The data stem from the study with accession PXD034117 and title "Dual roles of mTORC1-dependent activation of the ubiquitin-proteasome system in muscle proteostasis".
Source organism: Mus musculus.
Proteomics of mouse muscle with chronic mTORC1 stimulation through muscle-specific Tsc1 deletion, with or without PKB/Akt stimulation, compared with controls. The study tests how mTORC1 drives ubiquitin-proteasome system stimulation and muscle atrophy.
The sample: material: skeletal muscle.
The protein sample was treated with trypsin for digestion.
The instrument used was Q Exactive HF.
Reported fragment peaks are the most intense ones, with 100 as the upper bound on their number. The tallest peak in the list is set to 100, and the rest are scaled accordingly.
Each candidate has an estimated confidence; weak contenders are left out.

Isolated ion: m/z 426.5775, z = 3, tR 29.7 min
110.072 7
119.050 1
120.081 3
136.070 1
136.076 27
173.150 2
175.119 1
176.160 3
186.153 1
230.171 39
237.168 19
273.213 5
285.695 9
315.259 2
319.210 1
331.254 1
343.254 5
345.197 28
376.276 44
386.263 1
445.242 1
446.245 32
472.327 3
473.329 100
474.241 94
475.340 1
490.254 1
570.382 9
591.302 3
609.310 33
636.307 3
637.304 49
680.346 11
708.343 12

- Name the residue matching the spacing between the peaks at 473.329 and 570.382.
  A difference of 97.053 is observed; it matches proline (P), residue mass 97.053.

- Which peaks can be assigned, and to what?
  376.276: y1 +K(+229.16)
473.329: y2 +P
237.168: y2(2+)
570.382: y3 +P
285.695: y3(2+)
345.197: b1 +(+229.16)-D
474.241: b2 +E
637.304: b3 +Y
708.343: b4 +A
446.245: a2
609.310: a3
680.346: a4
136.076: imm(Y)
230.171: tag ion

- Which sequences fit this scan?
  1. (+229.16)-DEYAPPK(+229.16) 99%

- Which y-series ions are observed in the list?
  y1, y2 and y3.